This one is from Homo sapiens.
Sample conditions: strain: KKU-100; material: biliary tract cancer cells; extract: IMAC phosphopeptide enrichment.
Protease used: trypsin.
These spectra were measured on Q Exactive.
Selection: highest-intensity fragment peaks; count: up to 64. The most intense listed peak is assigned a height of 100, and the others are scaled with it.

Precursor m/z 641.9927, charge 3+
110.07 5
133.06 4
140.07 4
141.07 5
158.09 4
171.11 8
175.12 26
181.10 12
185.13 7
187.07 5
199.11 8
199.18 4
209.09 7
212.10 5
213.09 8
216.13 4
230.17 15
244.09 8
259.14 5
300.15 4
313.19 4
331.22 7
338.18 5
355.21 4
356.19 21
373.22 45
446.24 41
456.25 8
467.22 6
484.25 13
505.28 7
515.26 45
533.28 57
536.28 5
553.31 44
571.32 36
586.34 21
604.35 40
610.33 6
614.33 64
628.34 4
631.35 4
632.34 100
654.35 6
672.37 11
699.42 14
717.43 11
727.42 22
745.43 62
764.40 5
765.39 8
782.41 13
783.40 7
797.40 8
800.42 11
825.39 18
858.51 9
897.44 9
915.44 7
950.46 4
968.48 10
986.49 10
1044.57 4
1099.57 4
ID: [TMT6plex]-TDSVIIADQT[Phospho]PTPTR
Estimated confidence: high
Lower-ranked matches: [TMT6plex]-TDSVIIADQTPT[Phospho]PTR [very low]
Monoisotopic mass: 1922.9553 Da
Precursor error: +0.5 ppm
Matched intensity: 78%
Bonds covered: 10 of 14
Protein match: Cyclic AMP-dependent transcription factor ATF-7 (ATF7, P17544)
Taxon: Homo sapiens
Precursor neutral mass: 1922.956 Da
Order taken from the database: A7-D8, Q9-T10, P11-T12, P13-T14
Annotation (best match): y1 = 175.12, y3 = 373.22, y5 = 571.32, b1 = 331.22, b2 = 446.24, b3 = 533.28, b4 = 632.34, b5 = 745.43, b6 = 858.51, b8 = 1044.57, y1-NH3 = 158.09, y2-NH3 = 259.14, y3-H2O = 355.21, y3-NH3 = 356.19, y4-H2O = 456.25, y5-H2O = 553.31, y6-H3PO4 = 654.35, y7-H3PO4 = 782.41, y8-H3PO4 = 897.44, y9-H3PO4 = 968.48, b3-H2O = 515.26, b4-H2O = 614.33, b5-H2O = 727.42, a3 = 505.28, a4 = 604.35, a5 = 717.43, int. PT-CO = 171.11, int. PT-H2O = 181.10, int. IA = 185.13, int. AD = 187.07, int. PT = 199.11, int. DQ = 244.09, int. IAD = 300.15, cleaved tag = 230.17